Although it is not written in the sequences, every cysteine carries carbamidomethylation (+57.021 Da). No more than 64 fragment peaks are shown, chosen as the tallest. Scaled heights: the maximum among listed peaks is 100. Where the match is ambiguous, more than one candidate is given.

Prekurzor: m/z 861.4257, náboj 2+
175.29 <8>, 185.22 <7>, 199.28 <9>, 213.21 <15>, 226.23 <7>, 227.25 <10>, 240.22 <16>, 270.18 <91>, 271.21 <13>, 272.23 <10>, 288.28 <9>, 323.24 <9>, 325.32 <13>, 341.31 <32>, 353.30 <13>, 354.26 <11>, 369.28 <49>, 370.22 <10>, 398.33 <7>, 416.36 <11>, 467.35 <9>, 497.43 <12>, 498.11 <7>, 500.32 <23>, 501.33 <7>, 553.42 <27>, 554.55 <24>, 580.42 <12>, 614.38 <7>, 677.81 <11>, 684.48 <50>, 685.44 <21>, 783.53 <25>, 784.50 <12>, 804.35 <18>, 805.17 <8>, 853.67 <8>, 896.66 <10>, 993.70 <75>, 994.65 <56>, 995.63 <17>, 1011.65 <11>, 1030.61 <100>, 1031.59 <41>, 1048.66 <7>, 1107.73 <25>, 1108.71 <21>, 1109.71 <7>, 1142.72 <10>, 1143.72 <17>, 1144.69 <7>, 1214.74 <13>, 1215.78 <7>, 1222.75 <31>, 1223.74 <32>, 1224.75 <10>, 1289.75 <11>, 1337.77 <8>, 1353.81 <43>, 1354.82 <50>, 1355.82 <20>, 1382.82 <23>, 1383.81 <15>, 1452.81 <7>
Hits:
* (fo)-SPGVMDNPLVMHQLR | 90%
PTMs: formylation on the N-terminus; Elemental formula: C73H120N22O22S2; Monoisotopic mass: 1720.8389 Da; Mass error: -1.2 ppm; Matched intensity: 54%; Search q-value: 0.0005; Protein match: Myosin-7 (MYH7, P12883); Residues: 680-694; Protein's organism: Homo sapiens; Measured neutral mass: 1720.837 Da
Fragment assignments: 175.29 -> y1+; 185.22 -> a2+; 213.21 -> b2+; 270.18 -> b3+; 288.28 -> y2+; 341.31 -> a4+; 369.28 -> b4+; 370.22 -> b4+ iso1; 398.33 -> y3-H2O+; 416.36 -> y3+; 497.43 -> y8++; 500.32 -> b5+; 501.33 -> b5+ iso1; 553.42 -> y4+; 684.48 -> y5+; 685.44 -> y5+ iso1; 783.53 -> y6+; 784.50 -> y6+ iso1; 804.35 -> y14++; 896.66 -> y7+; 993.70 -> y8+; 994.65 -> y8+ iso1; 1107.73 -> y9+; 1108.71 -> y9+ iso1; 1222.75 -> y10+; 1289.75 -> b12-NH3+; 1353.81 -> y11+; 1452.81 -> y12+

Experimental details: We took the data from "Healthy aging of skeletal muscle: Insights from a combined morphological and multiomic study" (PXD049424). Sample species: Homo sapiens. Sample details: material: skeletal muscle biopsy; clinical group: healthy (no neuromuscular disorder); extract: whole tissue protein lysate, tryptic digest. Protease used: trypsin. Instrument = Orbitrap Fusion Lumos; fragmentation = HCD. Fragment masses are of low resolution, good to about 0.5 m/z.